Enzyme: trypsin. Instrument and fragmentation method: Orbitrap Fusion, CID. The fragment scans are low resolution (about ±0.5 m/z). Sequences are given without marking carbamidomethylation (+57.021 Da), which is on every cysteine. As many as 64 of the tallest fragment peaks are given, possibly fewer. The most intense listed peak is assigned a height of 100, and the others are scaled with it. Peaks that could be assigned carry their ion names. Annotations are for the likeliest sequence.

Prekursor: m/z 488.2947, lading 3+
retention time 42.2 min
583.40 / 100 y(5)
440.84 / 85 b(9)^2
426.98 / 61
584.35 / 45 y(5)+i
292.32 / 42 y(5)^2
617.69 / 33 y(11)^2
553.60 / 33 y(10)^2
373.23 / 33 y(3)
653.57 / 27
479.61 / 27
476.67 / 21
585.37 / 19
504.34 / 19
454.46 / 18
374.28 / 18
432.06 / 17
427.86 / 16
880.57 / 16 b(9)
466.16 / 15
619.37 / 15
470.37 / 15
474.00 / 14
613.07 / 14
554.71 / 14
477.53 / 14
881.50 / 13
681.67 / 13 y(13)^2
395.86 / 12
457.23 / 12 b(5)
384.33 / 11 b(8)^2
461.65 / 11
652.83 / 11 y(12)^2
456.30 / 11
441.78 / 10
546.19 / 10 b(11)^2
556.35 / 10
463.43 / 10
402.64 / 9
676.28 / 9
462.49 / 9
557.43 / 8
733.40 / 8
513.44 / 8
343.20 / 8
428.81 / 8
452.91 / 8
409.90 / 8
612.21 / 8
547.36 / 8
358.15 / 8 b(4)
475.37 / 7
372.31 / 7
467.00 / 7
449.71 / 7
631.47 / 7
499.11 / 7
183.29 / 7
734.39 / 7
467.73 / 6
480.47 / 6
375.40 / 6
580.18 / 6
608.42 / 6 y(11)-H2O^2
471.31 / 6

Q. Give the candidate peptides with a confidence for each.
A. TGAQVRGPIPLPTR
Match confidence: almost certain
Alternatives: -

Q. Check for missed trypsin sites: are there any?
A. The number of missed sites is 1: after R6.

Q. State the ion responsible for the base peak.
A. It is y(5) at m/z 583.40: the last 5 residues (PLPTR), charge 1+.

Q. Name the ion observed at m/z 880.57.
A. For m/z 880.57, the assignment is b(9): the first 9 residues (TGAQVRGPI), charge 1+.

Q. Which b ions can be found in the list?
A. b4, b5, b8, b9 and b11.